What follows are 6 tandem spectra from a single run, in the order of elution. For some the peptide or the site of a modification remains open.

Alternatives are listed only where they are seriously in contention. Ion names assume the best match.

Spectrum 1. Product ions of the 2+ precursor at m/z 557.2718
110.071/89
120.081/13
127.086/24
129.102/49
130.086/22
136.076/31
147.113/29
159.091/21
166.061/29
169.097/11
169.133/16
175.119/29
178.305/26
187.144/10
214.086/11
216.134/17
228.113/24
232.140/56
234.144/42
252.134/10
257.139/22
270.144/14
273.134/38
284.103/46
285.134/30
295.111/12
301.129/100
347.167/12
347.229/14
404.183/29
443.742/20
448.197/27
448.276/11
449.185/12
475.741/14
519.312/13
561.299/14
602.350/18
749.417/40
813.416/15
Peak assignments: -
Peptide: no confident match

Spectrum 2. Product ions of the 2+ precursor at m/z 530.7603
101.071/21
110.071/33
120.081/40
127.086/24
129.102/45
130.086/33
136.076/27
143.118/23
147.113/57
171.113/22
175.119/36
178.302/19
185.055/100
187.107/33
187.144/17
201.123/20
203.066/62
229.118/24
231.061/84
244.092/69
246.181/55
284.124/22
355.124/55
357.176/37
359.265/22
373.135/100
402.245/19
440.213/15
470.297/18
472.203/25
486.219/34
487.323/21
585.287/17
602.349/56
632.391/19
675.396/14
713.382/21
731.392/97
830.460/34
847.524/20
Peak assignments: 147.113 y1; 246.181 y2; 359.265 y3; 487.323 y4; 602.349 y5; 731.392 y6; 830.460 y7; 231.061 b2; 129.102 y1-H2O; 130.086 y1-NH3; 470.297 y4-NH3; 713.382 y6-H2O; 203.066 a2; 355.124 int(EDQ-H2O); 357.176 int(DQI); 373.135 int(EDQ); 472.203 int(VEDQ); 486.219 int(EDQI); 101.071 Imm-Q
Peptide: DDVEDQIVK (99%)
Precursor mass error: -2.2 ppm; Order not shown by the fragments: none

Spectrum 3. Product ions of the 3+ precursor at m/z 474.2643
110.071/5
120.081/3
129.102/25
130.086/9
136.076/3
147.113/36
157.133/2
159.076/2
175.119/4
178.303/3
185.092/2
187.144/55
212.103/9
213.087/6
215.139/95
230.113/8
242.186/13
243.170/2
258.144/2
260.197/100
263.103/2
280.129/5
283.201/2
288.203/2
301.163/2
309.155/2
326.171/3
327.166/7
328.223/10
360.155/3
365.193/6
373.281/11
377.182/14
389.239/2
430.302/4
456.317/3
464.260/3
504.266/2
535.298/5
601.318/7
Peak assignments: 147.113 y1; 389.239 y3; 504.266 y4; 601.318 y5; 301.163 y5++; 365.193 b3; 464.260 b4; 535.298 b5; 129.102 y1-H2O; 130.086 y1-NH3; 258.144 y2-H2O; 110.071 Imm-H
Peptide: LNHVAIATPDLEK (98%)
Precursor mass error: -0.8 ppm; Order not shown by the fragments: L1-H3, I6-T8, L11-E12

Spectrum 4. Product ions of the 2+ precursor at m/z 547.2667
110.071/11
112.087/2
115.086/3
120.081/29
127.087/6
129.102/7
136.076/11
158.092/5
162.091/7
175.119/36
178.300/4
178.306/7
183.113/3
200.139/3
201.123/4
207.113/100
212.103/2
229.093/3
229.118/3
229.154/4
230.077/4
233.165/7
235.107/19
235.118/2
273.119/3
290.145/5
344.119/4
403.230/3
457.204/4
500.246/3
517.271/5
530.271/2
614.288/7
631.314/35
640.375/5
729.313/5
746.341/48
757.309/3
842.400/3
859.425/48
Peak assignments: 175.119 y1; 290.145 y2; 403.230 y3; 517.271 y4; 631.314 y5; 746.341 y6; 859.425 y7; 235.107 b2; 158.092 y1-NH3; 273.119 y2-NH3; 500.246 y4-NH3; 614.288 y5-NH3; 729.313 y6-NH3; 842.400 y7-NH3; 207.113 a2; 201.123 int(LD-CO); 229.093 int(NN); 229.118 int(LD); 230.077 int(DN); 344.119 int(DNN); 457.204 int(LDNN); 112.087 Imm-R-NH3; 120.081 Imm-F
Peptide: SFLDNNLDR (99%)
Precursor mass error: -1.0 ppm; Order not shown by the fragments: S1-F2

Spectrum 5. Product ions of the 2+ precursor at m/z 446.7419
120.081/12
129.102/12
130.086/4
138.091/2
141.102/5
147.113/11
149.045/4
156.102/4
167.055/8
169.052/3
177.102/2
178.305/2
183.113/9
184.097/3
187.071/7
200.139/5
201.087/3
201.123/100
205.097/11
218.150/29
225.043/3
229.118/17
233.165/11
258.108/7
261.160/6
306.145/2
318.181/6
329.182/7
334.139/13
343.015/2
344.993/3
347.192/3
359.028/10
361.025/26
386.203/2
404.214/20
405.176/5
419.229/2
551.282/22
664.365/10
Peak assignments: 147.113 y1; 218.150 y2; 347.192 y3; 404.214 y4; 551.282 y5; 664.365 y6; 229.118 b2; 129.102 y1-H2O; 130.086 y1-NH3; 200.139 y2-H2O; 329.182 y3-H2O; 386.203 y4-H2O; 201.123 a2; 177.102 int(FG-CO); 187.071 int(GE); 201.087 int(EA); 205.097 int(FG); 233.165 int(LF-CO); 258.108 int(GEA); 261.160 int(LF); 318.181 int(LFG); 334.139 int(FGE); 405.176 int(FGEA); 120.081 Imm-F
Peptide: DLLFGEAK (98%)
Precursor mass error: -1.0 ppm; Order not shown by the fragments: D1-L2

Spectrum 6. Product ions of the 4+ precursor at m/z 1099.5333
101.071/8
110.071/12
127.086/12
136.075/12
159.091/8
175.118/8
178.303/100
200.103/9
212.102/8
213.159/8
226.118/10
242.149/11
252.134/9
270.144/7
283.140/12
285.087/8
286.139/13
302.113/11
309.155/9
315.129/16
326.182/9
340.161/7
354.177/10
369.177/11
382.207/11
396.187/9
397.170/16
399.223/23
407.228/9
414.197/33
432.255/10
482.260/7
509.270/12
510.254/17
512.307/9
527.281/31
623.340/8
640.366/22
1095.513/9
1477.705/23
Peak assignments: -
Peptide: none found

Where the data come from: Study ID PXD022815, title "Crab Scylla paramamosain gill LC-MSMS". Source species: Scylla paramamosain. Proteolysis was carried out with trypsin. Peptides were fragmented with HCD and the spectra were recorded on Orbitrap Fusion Lumos.